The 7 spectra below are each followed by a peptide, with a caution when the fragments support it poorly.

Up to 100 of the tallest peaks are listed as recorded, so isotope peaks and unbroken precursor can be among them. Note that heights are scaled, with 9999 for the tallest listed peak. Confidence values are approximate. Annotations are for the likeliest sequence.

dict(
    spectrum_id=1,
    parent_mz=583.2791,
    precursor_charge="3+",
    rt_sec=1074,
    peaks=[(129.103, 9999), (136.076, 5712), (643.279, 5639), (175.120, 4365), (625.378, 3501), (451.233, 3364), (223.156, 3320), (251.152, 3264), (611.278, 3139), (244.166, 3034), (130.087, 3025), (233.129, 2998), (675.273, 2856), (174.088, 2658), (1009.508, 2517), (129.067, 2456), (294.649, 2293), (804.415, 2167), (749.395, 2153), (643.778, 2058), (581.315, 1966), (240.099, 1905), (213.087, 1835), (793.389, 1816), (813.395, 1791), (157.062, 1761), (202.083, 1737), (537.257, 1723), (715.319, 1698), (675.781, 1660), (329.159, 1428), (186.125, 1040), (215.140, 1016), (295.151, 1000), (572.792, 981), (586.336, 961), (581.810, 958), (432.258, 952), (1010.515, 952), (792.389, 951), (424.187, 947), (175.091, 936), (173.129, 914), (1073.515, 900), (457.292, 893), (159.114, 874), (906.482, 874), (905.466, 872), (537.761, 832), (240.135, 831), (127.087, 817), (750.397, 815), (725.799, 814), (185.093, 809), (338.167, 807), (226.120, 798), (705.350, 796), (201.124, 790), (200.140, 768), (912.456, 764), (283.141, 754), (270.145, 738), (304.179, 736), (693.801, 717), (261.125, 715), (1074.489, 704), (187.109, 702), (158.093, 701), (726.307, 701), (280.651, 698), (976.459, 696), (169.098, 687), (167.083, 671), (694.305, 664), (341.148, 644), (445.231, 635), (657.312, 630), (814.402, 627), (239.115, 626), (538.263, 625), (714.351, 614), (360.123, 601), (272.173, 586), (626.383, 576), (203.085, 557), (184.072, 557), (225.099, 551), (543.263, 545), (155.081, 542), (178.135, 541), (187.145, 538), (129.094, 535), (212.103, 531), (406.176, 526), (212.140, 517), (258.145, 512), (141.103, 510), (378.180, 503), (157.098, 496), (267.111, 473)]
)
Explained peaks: 129.10 y1-18, 130.09 y1-17, 136.08 Y immonium, 223.16 a2, 226.12 b4^2, 251.15 b2, 294.65 b5^2, 295.15 b5^2+i, 304.18 b3-18, 329.16 b6-18^2, 338.17 b6^2, 424.19 PYY internal, 451.23 b4, 537.26 y8^2, 537.76 y8^2+i, 538.26 y8^2+2i, 657.31 b6-18, 749.40 y6-64, 750.40 y6-64+i, 813.40 y6, 814.40 y6+i, 912.46 y7-64, 976.46 y7, 1009.51 y8-64, 1010.52 y8-64+i, 1073.52 y8
Candidate sequences:
1. HLAEHSPYYEAM[+15.9949]K[+27.9949]K [30%]
2. something unlisted [70%]
Measured neutral mass: 1746.815 Da

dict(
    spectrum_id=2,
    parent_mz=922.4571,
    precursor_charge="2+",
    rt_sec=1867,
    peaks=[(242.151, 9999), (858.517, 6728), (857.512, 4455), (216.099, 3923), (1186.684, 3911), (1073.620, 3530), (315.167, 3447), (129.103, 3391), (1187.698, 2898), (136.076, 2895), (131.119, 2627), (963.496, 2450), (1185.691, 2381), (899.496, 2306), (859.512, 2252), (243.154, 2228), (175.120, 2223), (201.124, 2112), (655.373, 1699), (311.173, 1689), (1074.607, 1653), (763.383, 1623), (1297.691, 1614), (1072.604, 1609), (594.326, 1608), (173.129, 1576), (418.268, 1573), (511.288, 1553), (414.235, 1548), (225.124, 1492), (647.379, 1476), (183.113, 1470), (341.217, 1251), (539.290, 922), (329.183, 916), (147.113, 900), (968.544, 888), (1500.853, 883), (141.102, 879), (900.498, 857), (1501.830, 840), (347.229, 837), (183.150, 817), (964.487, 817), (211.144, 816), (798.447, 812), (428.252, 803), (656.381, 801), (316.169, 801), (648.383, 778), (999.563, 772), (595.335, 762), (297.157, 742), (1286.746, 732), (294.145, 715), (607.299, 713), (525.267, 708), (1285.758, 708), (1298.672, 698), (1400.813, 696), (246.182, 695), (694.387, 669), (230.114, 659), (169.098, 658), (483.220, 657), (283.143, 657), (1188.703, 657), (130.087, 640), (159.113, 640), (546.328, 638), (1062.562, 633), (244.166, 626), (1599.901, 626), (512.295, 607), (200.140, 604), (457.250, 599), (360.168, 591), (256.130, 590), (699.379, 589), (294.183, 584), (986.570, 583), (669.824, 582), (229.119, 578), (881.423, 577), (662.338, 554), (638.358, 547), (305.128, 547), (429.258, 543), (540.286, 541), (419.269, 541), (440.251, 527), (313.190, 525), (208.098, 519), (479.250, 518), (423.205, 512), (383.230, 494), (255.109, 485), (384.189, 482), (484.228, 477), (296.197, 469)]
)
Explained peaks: 175.12 y1, 201.12 a2, 229.12 b2, 457.25 y5-64, 662.34 b12^2, 699.38 y7-64, 763.38 y7, 798.45 y8-64, 881.42 b8, 899.50 y9-64, 900.50 y9-64+i, 963.50 y9, 1062.56 y10
Candidate sequences:
1. LDTHPAM[+15.9949]VTVLEM[+15.9949]GAAR [25%]
2. LDTH[+15.9949]PAMVTVLEM[+15.9949]GAAR [15%]
3. something unlisted [60%]
Measured neutral mass: 1842.900 Da

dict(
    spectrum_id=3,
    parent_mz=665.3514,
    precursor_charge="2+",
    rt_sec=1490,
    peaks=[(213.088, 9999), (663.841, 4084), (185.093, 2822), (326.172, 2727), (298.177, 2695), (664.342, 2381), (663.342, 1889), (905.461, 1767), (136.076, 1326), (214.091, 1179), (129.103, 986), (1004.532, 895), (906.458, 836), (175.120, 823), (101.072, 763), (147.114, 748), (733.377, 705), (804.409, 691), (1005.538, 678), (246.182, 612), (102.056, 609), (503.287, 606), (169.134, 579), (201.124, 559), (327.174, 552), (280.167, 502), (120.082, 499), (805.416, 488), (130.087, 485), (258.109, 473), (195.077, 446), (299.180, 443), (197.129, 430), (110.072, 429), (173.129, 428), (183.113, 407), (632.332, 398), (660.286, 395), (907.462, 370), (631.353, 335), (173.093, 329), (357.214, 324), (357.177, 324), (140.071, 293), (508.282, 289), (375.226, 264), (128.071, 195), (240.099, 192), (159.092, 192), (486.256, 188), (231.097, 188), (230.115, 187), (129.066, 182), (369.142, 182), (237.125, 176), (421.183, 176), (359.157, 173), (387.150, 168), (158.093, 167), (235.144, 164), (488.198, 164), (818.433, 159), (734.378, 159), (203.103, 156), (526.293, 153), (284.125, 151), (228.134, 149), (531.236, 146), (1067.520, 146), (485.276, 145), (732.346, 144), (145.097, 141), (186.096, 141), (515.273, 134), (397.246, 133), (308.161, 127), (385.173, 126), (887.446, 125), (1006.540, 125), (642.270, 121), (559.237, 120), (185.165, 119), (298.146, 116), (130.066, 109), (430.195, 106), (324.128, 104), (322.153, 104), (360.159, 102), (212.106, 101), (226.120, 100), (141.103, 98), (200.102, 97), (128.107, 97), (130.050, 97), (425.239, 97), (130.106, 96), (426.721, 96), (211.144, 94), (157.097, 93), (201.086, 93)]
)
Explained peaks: 101.07 Q immonium, 102.06 E immonium, 128.07 a1, 129.10 y1-18, 130.09 y1-17, 145.10 TA-28 internal, 147.11 y1, 173.09 TA internal, 173.13 VT-28 internal, 183.11 VT-18 internal, 185.09 a2, 186.10 a2+i, 195.08 b2-18, 201.12 VT internal, 203.10 TE-28 internal, 213.09 b2, 214.09 b2+i, 230.12 EQ-28 internal, 231.10 TE internal, 240.10 EQ-18 internal, 246.18 y2, 258.11 EQ internal, 298.18 a3, 299.18 a3+i, 308.16 b3-18, 326.17 b3, 327.17 b3+i, 357.18 QEV internal, 357.21 y3-18, 359.16 TEQ internal, 369.14 EQE-18 internal, 375.23 y3, 387.15 EQE internal, 397.25 a4, 425.24 b4, 430.20 ATEQ internal, 485.28 y4-18, 486.26 y4-17, 488.20 TEQE internal, 503.29 y4, 508.28 b5-18, 526.29 b5, 632.33 y5, 733.38 y6, 734.38 y6+i, 804.41 y7, 805.42 y7+i, 887.45 y8-18, 905.46 y8, 906.46 y8+i, 907.46 y8+2i, 1004.53 y9, 1005.54 y9+i, 1006.54 y9+2i
Candidate sequences:
1. [+26.0157]-EGIVTATEQEVK [90%]
Precursor error: +4.4 ppm
Cleavages seen: 10 of 11
Protein match: Heat shock protein 75 kDa, mitochondrial (TRAP1, Q12931)
Species: Homo sapiens
Measured neutral mass: 1328.688 Da

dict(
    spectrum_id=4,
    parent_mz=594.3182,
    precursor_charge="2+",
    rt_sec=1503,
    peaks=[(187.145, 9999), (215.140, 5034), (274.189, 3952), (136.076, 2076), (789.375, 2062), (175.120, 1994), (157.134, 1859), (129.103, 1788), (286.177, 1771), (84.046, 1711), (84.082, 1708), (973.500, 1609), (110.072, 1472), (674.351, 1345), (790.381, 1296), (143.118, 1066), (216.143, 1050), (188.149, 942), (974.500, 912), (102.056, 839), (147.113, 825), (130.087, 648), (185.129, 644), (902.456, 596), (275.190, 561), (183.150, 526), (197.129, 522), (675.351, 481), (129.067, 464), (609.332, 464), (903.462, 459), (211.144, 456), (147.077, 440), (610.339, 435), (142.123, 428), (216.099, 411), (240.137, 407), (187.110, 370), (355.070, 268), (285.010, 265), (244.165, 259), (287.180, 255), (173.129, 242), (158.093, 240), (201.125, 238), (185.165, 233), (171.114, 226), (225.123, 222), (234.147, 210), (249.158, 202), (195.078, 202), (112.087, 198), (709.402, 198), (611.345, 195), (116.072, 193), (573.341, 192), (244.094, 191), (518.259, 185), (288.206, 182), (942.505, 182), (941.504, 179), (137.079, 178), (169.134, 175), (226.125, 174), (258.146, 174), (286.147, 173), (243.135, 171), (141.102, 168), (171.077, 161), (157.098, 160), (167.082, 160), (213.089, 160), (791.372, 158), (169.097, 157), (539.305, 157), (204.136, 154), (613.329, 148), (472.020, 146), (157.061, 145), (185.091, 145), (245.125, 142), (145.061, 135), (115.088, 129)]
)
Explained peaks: 84.05 E-18 immonium, 102.06 E immonium, 112.09 R-17 immonium, 129.10 GV-28 internal, 157.10 GV internal, 157.13 IA-28 internal, 158.09 y1-17, 175.12 y1, 185.13 IA internal, 187.15 a2, 188.15 a2+i, 197.13 b2-18, 215.14 b2, 216.14 b2+i, 274.19 y2, 275.19 y2+i, 286.18 b3, 287.18 b3+i, 518.26 y4, 674.35 y6, 675.35 y6+i, 789.38 y7, 790.38 y7+i, 902.46 y8, 903.46 y8+i, 973.50 y9, 974.50 y9+i
Candidate sequences:
1. TIALN[+0.9840]GVEDVR [99%]
Precursor error: +2.1 ppm
Cleavages seen: 7 of 10
Protein match: Mitochondrial import inner membrane translocase subunit TIM50 (TIMM50, Q3ZCQ8)
Species: Homo sapiens
Measured neutral mass: 1186.622 Da

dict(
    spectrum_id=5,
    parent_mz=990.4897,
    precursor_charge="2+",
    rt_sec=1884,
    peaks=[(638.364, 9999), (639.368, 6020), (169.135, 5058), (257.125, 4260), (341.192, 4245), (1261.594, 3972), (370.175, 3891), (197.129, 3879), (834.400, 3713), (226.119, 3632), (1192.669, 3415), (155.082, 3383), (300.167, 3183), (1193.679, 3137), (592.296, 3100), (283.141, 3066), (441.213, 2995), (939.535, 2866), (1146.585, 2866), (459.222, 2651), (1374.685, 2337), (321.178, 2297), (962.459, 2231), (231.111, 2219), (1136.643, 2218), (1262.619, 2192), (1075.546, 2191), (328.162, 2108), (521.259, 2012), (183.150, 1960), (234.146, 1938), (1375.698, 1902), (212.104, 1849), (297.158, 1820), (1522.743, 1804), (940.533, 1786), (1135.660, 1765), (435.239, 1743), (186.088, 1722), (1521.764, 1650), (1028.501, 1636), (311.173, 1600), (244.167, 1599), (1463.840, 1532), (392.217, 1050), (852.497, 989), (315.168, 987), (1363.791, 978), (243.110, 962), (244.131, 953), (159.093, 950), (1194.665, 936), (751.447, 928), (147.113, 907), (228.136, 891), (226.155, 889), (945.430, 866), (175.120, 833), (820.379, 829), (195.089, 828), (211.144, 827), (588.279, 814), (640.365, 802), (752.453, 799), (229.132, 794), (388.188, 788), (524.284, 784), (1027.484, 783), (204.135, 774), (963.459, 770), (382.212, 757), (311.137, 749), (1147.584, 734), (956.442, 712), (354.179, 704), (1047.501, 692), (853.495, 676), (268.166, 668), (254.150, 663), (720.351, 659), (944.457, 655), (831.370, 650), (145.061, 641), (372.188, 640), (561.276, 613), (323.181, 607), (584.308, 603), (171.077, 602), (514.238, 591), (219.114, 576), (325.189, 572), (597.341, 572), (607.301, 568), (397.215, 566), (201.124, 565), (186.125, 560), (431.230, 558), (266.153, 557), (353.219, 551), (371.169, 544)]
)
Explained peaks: 145.06 b2, 147.11 y1, 234.15 y2, 297.16 SK[+27.9949]A-18 internal, 315.17 SK[+27.9949]A internal, 321.18 y3, 370.18 b4-18, 371.17 QNQ internal, 372.19 GSK[+27.9949]A internal, 388.19 b4, 392.22 y4, 441.21 b5-18, 459.22 b5, 521.26 y5, 588.28 b6-18, 592.30 y6, 720.35 y7, 834.40 b8, 944.46 y9-18, 945.43 y9-17, 962.46 y9, 963.46 y9+i, 1075.55 y10, 1146.59 b11, 1147.58 b11+i, 1261.59 y12, 1374.69 y13, 1375.70 y13+i, 1521.76 y14
Candidate sequences:
1. SGSK[+27.9949]AFLDALQNQAEASSK [90%]
Precursor error: +2.6 ppm
Cleavages seen: 16 of 18
Protein match: Heat shock protein 75 kDa, mitochondrial (TRAP1, Q12931)
Species: Homo sapiens
Measured neutral mass: 1978.965 Da

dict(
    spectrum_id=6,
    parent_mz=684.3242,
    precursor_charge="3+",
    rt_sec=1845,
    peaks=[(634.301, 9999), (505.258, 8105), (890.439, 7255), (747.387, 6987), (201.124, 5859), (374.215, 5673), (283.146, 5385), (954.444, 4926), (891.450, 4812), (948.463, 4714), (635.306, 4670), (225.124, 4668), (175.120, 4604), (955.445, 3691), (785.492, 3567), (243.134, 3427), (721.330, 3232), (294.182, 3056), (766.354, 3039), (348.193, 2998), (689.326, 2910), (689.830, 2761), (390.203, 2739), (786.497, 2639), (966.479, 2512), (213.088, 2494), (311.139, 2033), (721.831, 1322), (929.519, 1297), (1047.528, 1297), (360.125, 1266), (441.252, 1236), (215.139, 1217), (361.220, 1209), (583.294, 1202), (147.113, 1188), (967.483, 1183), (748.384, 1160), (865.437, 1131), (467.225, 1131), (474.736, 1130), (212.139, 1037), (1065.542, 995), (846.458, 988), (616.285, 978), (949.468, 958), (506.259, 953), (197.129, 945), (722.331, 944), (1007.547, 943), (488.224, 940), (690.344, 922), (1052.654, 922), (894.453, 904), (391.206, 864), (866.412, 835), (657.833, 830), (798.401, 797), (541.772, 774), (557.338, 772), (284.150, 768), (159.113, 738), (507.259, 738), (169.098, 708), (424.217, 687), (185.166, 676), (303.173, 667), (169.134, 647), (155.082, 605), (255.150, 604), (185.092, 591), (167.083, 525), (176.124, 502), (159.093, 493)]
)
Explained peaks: 175.12 y1, 176.12 y1+i, 201.12 b2, 348.19 b3, 361.22 y3, 541.77 y9^2, 689.33 y12-64^2, 689.83 y12-64^2+i, 721.33 y12^2, 721.83 y12^2+i, 722.33 y12^2+2i, 890.44 y8-64, 954.44 y8, 955.45 y8+i
Candidate sequences:
1. SIFYVPDM[+15.9949]KPSM[+15.9949]FDVSR [40%]
2. something unlisted [60%]
Measured neutral mass: 2049.951 Da

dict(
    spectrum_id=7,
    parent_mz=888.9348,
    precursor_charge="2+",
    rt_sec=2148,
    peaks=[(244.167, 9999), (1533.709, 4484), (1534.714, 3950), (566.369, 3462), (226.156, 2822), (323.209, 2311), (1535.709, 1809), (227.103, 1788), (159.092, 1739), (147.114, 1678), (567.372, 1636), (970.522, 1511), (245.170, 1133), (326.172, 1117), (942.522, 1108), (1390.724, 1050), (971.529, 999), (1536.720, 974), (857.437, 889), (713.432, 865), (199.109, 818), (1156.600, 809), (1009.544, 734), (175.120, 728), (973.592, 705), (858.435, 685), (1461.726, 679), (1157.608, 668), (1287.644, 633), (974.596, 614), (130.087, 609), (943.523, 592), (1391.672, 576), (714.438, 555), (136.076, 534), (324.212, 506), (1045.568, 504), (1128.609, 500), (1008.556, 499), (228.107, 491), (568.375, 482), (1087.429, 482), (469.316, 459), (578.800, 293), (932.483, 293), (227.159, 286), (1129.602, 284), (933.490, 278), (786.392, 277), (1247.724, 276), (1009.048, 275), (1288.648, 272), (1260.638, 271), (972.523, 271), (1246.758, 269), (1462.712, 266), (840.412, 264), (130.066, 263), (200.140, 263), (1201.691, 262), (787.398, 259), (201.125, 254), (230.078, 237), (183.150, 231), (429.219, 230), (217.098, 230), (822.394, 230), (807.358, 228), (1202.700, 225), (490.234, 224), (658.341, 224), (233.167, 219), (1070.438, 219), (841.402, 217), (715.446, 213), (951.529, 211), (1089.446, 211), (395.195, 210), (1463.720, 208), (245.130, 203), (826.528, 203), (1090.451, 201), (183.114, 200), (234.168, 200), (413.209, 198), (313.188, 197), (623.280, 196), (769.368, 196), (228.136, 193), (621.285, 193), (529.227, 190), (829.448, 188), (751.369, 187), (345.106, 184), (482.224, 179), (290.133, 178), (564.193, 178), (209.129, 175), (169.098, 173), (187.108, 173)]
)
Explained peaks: 130.09 y1-17, 147.11 y1, 159.09 W immonium, 226.16 y2-18, 227.16 y2-18+i, 244.17 y2, 245.17 y2+i, 313.19 LQA internal, 429.22 b7^2, 490.23 y4, 564.19 WMMD internal, 578.80 b9^2, 621.29 y5, 658.34 b5, 769.37 b6-17, 786.39 b6, 787.40 b6+i, 807.36 y6, 840.41 b7-17, 857.44 b7, 858.44 b7+i, 942.52 a8, 943.52 a8+i, 970.52 b8, 971.53 b8+i, 972.52 b8+2i, 1128.61 a9, 1156.60 b9, 1157.61 b9+i, 1287.64 b10, 1288.65 b10+i, 1533.71 b12, 1534.71 b12+i, 1535.71 b12+2i, 1536.72 b12+3i
Candidate sequences:
1. [+42.0106]-RMNTLQAIWMMDPK [65%]
2. something unlisted [35%]
Measured neutral mass: 1775.855 Da

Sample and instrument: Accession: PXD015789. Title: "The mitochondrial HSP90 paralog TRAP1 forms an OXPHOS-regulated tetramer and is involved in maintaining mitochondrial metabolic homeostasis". The sample is from Homo sapiens. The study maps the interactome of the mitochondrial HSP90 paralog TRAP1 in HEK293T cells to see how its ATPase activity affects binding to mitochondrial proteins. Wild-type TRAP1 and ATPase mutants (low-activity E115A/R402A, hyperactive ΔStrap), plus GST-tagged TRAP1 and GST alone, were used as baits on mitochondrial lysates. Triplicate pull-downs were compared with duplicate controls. Experimental condition: strain: HEK293T; material: mitochondrial lysate pull-down; treatment: bait: TRAP1 E115A/R402A (low ATPase). Digestion of the proteins employed trypsin. Which instrument and fragmentation? Q Exactive and HCD.